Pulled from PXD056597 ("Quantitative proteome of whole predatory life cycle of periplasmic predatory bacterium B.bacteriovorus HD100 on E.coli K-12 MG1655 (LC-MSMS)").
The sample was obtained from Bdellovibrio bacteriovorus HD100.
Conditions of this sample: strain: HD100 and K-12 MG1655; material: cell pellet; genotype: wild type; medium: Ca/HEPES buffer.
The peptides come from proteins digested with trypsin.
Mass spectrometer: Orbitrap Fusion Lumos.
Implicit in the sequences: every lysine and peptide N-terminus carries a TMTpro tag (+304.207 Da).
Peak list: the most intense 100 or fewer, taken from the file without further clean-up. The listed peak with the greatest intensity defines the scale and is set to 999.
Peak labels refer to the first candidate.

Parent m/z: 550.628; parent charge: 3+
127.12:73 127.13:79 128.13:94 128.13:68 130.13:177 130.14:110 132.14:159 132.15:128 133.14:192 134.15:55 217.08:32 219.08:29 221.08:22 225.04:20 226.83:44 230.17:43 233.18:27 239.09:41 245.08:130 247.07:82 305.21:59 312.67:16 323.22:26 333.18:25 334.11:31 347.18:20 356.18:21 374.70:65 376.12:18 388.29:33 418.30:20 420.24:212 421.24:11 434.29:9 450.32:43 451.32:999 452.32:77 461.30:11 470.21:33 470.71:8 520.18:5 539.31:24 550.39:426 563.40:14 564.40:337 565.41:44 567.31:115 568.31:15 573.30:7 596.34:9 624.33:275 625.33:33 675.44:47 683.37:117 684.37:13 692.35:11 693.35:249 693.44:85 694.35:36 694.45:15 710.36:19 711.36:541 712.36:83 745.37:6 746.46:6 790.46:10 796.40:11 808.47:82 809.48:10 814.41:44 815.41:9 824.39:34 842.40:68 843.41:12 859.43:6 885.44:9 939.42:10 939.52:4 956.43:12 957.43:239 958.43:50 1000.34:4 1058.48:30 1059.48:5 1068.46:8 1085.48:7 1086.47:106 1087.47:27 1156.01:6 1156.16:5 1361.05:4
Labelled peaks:
y1 +K	451.32
y2 +L	564.40
y3 +E	693.44
y4 +D	808.47
b1 +D	420.24
b2 +F	567.31
b3 +G	624.33
b4 +S	711.36
b5 +M	842.40
b6 +D	957.43
b7 +E	1086.47
y1-NH3	434.29
y3-H2O	675.44
y4-H2O	790.46
b4-H2O	693.35
b5-H2O	824.39
b6-H2O	939.42
b7-H2O	1068.46
a2	539.31
a3	596.34
a4	683.37
a5	814.41
a7	1058.48
DE-CO internal	217.08
SM internal	219.08
DE internal	245.08
MD internal	247.07
SMD internal	334.11
MDE internal	376.12
tag ion	305.21
reporter	127.12
reporter	127.13
reporter	128.13
reporter	128.13
reporter	130.13
reporter	130.14
reporter	132.14
reporter	132.15
reporter	133.14
reporter	134.15
b1 isotope	421.24
y1 isotope	452.32
y2 isotope	565.41
b2 isotope	568.31
b3 isotope	625.33
a4 isotope	684.37
b4-H2O isotope	694.35
y3 isotope	694.45
b4 isotope	712.36
y4 isotope	809.48
a5 isotope	815.41
b5 isotope	843.41
b6 isotope	958.43
a7 isotope	1059.48
b7 isotope	1087.47
Peptide matches:
- DFGSMDELK, 99%
Modified residues: only the fixed ones; Formula: C60[13C]14H118N12[15N]4O23S; Calculated monoisotopic mass: 1648.8628 Da; Backbone bonds with an ion: 8 of 8; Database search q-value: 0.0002; From protein: Superoxide dismutase (sodB, Q6MHD3); Position in protein: 101-109